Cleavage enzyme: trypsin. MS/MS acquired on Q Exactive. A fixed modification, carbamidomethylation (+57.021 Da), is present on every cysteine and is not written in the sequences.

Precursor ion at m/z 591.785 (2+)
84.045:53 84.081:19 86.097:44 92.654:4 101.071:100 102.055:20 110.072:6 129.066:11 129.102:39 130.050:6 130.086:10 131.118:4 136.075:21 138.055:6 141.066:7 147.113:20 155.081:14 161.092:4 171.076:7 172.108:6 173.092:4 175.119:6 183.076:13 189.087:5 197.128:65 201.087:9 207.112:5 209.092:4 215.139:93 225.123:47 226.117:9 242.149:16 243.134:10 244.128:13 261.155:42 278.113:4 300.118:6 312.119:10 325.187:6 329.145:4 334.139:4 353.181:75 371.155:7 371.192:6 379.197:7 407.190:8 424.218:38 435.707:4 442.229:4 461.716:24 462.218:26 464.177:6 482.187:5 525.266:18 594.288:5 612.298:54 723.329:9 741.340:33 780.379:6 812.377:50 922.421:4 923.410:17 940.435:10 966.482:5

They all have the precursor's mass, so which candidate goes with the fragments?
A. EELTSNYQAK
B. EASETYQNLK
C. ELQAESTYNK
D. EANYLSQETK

Candidate C.

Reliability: 99%
Fragment matches: 101.071 immonium Q | 215.139 a2 | 353.181 b3-H2O | 612.298 y5 | 84.045 immonium E-H2O | 812.377 y7 | 225.123 b2-H2O | 86.097 immonium L/I | 261.155 y2 | 129.102 y1-H2O | 424.218 y3 | 741.340 y6 | 462.218 y8-H2O^2+i | 461.716 y8-H2O^2 | 136.075 immonium Y | 102.055 a1 | 147.113 y1 | 84.081 immonium K-NH3 | 525.266 y4 | 923.410 y8-NH3 | 242.149 int(LQ) | 244.128 y2-NH3 | 183.076 int(AE-H2O) | 940.435 y8 | 243.134 b2 | 130.086 y1-NH3 | 201.087 int(AE) | 723.329 y6-H2O | 407.190 y3-NH3 | 171.076 int(ST-H2O) | 371.192 b3 | 594.288 y5-H2O | 189.087 int(ST) | 173.092 int(AE-CO) | 278.113 int(YN) | 161.092 int(ST-CO) | 442.229 b4 | 922.421 b8 | 329.145 int(QAE)